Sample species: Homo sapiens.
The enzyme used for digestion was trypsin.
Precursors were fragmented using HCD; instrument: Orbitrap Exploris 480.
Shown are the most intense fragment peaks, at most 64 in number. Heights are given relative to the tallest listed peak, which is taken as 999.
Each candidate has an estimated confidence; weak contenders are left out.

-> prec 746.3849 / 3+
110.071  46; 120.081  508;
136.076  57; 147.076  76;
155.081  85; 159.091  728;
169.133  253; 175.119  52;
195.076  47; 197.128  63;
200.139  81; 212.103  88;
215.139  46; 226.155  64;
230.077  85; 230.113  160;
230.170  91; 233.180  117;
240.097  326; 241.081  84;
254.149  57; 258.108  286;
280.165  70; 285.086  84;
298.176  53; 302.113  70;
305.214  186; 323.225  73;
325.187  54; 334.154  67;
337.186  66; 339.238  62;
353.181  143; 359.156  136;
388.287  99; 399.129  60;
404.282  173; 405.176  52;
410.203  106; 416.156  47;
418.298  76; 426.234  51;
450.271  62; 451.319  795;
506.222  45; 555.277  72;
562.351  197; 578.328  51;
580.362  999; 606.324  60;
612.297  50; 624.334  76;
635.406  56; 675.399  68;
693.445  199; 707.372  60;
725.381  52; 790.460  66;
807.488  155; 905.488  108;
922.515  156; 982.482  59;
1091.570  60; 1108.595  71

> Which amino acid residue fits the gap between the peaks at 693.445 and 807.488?
The separation is 114.043, consistent with asparagine (N) at residue mass 114.043.

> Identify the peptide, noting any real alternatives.
EQLGPVTQEFWDNLEK[TMTpro] 99%

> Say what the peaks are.
120.081 immonium F
155.081 internal GP
159.091 immonium W
169.133 internal PV-CO
197.128 internal PV
230.077 internal DN
230.113 a(2)
240.097 b(2)-H2O
241.081 b(2)-NH3
254.149 internal GPV
258.108 b(2)
280.165 internal PVT-H2O
298.176 internal PVT
302.113 internal WD
305.214 whole tag
334.154 internal FW
353.181 b(3)-H2O
359.156 internal TQE
405.176 internal QEF
410.203 b(4)-H2O
416.156 internal WDN
426.234 internal PVTQ
451.319 y(1)
506.222 internal TQEF
555.277 internal PVTQE
562.351 y(2)-H2O
580.362 y(2)
606.324 b(6)-H2O
624.334 b(6)
693.445 y(3)
707.372 b(7)-H2O
725.381 b(7)
790.460 y(4)-NH3
807.488 y(4)
922.515 y(5)
982.482 b(9)
1091.570 y(6)-NH3
1108.595 y(6)

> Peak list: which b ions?
b2, b6, b7 and b9.

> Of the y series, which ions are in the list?
y1, y2, y3, y4, y5 and y6.